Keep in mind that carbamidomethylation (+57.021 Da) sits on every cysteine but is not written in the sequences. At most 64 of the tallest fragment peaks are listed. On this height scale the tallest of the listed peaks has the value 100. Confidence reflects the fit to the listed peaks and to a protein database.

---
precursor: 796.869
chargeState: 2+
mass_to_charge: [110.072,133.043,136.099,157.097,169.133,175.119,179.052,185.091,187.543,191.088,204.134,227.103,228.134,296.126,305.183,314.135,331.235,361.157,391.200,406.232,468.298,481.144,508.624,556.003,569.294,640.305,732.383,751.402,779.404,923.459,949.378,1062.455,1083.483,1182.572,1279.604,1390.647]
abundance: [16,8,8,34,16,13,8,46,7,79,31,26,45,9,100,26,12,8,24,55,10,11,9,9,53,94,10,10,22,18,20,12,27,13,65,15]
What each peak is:
y3: 331.235
y4: 468.298
y8: 923.459
y9: 1083.483
y11: 1279.604
y11(2+): 640.305
b2: 185.091
b3: 314.135
y12-18: 1390.647
b3-18: 296.126
a2: 157.097
imm(H): 110.072
imm(C(cam)): 133.043
Putative IDs:
1. SPEPVCGCTHHLAK	confident
Elemental formula: C66H105N21O21S2
Calculated monoisotopic mass: 1591.7235 Da
Explained intensity: 39%
Backbone bonds with an ion: 6 of 13
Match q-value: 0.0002
Protein match: Secreted protein (SRIMR7_22570, A0ABY3Z3P5)
Position in protein: 54-67
Observed mass: 1591.723 Da
Residues the ladder does not order: S1-P2, P4-V5, G7-H10, L12-K14

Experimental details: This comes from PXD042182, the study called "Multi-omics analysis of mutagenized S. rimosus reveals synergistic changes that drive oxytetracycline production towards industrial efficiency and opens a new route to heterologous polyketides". The analysed material came from Streptomyces rimosus subsp. rimosus. Recorded for this sample: material: cells. Digested with trypsin. The instrument in this experiment was Q Exactive HF. Where isotope peaks gave a fragment's charge, it was converted to its singly charged m/z.